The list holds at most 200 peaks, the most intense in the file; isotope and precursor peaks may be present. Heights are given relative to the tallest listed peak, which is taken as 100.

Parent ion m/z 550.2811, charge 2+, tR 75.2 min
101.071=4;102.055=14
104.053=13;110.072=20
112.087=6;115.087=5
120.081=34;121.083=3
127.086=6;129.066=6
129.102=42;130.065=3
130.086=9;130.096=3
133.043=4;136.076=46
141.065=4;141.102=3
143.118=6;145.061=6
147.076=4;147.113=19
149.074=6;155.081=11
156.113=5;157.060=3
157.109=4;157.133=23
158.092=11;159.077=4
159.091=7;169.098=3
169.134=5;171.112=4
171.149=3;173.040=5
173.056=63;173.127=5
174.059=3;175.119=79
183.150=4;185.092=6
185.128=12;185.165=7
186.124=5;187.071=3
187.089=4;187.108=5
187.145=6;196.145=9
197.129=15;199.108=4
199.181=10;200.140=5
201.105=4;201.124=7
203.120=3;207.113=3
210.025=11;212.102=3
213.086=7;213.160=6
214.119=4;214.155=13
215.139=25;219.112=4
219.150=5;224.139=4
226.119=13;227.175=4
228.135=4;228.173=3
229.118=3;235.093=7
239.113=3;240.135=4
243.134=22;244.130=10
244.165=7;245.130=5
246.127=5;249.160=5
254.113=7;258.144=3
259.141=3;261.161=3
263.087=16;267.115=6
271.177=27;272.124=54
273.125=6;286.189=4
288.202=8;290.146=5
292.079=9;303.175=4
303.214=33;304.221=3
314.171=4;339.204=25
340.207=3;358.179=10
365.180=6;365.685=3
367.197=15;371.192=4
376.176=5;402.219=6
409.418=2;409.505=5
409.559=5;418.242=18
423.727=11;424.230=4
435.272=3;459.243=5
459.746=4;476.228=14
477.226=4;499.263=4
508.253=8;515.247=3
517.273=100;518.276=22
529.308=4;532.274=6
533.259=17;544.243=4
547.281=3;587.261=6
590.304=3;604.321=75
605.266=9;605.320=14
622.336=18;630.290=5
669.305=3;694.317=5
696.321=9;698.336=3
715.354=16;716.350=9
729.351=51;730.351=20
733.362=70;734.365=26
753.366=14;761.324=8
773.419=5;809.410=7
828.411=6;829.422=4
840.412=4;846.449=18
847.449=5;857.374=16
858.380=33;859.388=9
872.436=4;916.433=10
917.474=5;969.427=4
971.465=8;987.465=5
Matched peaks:
101.071 Imm-Q
102.055 Imm-E
112.087 Imm-R-NH3
129.102 y1-H2O
130.086 y1-NH3
147.113 y1
155.081 a2
159.091 Imm-W
226.119 a3
254.113 b3
286.189 y2-NH3
303.214 y2
314.171 int ALE
339.204 a4
340.207 a4 M+1
358.179 y5-H2O^2+
367.197 b4
418.242 y3
423.727 y6^2+
424.230 y6^2+ M+1
459.243 y7^2+
459.746 y7^2+ M+1
544.243 int LEWD
587.261 int EWDR
604.321 y4
605.320 y4 M+1
715.354 y5-H2O
716.350 y5-H2O M+1
733.362 y5
734.365 y5 M+1
846.449 y6
847.449 y6 M+1
917.474 y7
Proposed sequence: (pyro)-QAALEWDRK
Confidence: 99%
Mods: cyclisation to pyroglutamate on the N-terminus | Elemental formula: C49H74N14O15 | Mass error: +1.7 ppm | Bond coverage: 7 of 8 | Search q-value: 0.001 | Protein: Uncharacterized protein (DPMN_067674, A0A9D4BSZ6) | Protein positions: 86-94 | Precursor neutral mass: 1098.548 Da

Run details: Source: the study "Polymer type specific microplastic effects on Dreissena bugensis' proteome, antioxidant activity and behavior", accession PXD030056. Organism(s): Dreissena rostriformis bugensis. Experimental condition: material: digestive gland. Protein cleavage by trypsin. MS instrument: Q Exactive HF-X.